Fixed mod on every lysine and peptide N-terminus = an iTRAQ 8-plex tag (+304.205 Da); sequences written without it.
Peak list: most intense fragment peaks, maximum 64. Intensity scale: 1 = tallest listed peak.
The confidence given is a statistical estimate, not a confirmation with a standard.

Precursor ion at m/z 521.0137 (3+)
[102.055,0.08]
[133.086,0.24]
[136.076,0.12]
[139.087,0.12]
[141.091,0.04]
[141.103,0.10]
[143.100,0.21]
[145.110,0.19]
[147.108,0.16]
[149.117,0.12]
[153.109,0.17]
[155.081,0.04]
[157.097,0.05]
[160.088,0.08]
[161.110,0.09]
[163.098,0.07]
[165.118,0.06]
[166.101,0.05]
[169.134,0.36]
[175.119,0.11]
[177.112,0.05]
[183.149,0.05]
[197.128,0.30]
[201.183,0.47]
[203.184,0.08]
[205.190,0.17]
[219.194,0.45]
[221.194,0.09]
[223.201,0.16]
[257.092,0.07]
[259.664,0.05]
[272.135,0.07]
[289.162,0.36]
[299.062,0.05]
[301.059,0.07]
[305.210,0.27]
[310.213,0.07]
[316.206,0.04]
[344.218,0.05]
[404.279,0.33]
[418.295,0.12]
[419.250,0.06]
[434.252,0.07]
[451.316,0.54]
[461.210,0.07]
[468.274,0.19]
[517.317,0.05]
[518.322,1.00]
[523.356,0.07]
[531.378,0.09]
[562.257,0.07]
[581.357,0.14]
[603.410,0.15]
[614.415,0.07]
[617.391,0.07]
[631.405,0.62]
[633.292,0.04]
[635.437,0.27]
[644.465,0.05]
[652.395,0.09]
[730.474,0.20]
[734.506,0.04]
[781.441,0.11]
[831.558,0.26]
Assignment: VNIVPVIAK
Probability correct: 80%
Runners-up: VNIVPVLAK (15%)
I/L variants: identical fragment masses.
Precursor neutral mass: 1560.019 Da
What each peak is for the first candidate: tag ion at 305.210 | internal IVP at 310.213 | b1 at 404.279 | y1 at 451.316 | b2 at 518.322 | a3 at 603.410 | b3 at 631.405 | y3 at 635.437 | b4 at 730.474 | y4 at 734.506 | y5 at 831.558

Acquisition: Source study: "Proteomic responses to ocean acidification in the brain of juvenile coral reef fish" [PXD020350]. Organism: Acanthochromis polyacanthus. Sample details: material: whole brain; time: juvenile, 5 weeks old; extract: protein, tryptic peptides, SCX fractionated; mixed channels: control and elevated CO2 (short-term, long-term, inter-generational) for sensitive and tolerant parental phenotypes. The protease used was trypsin. Run on Q Exactive HF.